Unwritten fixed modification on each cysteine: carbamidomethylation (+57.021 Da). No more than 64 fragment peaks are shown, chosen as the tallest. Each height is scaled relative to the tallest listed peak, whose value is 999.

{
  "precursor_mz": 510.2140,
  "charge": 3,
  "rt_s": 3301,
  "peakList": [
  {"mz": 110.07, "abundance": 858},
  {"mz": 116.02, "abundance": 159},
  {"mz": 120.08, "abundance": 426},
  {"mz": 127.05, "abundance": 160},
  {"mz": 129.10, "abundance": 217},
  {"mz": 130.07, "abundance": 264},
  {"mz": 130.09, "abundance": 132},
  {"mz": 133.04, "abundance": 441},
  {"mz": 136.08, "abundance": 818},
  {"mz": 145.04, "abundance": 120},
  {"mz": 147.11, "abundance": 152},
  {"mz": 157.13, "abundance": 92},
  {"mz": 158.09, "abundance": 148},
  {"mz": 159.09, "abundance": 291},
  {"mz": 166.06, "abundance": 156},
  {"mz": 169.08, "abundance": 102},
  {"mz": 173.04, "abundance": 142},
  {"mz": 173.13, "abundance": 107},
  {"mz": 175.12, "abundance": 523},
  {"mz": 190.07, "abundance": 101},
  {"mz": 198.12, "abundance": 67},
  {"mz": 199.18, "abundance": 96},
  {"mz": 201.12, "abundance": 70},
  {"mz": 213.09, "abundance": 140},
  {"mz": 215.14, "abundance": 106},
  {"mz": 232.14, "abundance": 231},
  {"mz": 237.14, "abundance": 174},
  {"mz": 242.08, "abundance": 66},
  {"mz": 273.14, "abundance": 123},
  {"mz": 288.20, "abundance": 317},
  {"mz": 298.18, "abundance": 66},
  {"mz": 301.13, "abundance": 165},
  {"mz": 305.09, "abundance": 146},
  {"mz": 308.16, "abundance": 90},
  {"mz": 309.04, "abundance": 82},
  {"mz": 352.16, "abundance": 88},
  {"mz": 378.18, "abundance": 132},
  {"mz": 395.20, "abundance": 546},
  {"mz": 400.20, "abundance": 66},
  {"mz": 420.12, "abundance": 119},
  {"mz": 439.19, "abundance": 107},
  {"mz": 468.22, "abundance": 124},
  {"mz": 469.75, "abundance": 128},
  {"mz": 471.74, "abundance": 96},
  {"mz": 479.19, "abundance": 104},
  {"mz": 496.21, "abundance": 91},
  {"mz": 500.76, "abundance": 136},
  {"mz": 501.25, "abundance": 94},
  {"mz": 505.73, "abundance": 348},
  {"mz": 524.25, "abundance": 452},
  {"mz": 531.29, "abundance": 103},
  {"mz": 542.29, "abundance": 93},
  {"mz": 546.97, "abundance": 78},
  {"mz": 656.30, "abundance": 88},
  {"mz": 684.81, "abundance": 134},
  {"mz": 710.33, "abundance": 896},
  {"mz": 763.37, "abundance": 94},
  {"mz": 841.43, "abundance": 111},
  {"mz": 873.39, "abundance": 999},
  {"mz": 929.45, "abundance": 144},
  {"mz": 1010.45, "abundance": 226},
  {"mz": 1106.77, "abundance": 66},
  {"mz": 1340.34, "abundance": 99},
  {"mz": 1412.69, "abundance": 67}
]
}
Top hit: CGSDVHYWEYGR, 99%
Backbone bonds with an ion: 11 of 11 | From protein: Sorbitol dehydrogenase (SORD, Q00796) | Residues: 45-56 | Neutral mass: 1527.620 Da | Order taken from the database: none
Peak assignments: 110.07 is H immonium, 133.04 is a1+, 136.08 is Y immonium, 158.09 is y1-NH3+, 159.09 is W immonium, 175.12 is y1+, 190.07 is a2+, 232.14 is y2+, 237.14 is int(VH), 273.14 is int(HY-CO), 301.13 is int(HY), 305.09 is b3+, 352.16 is int(DVH), 378.18 is y3-NH3+, 395.20 is y3+, 400.20 is int(VHY), 420.12 is b4+, 439.19 is int(SDVH), 479.19 is int(YWE), 505.73 is y7++, 524.25 is y4+, 656.30 is y10++, 684.81 is y11++, 710.33 is y5+, 873.39 is y6+, 1010.45 is y7+

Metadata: The biological material was derived from Homo sapiens. Conditions of this sample: clinical group: histologically normal; time: adult; material: prostate; extract: SDS-PAGE gel protein fractionation; method: gel fractionation, LTQ Orbitrap Elite; fraction: 16. MS/MS fragmentation: HCD.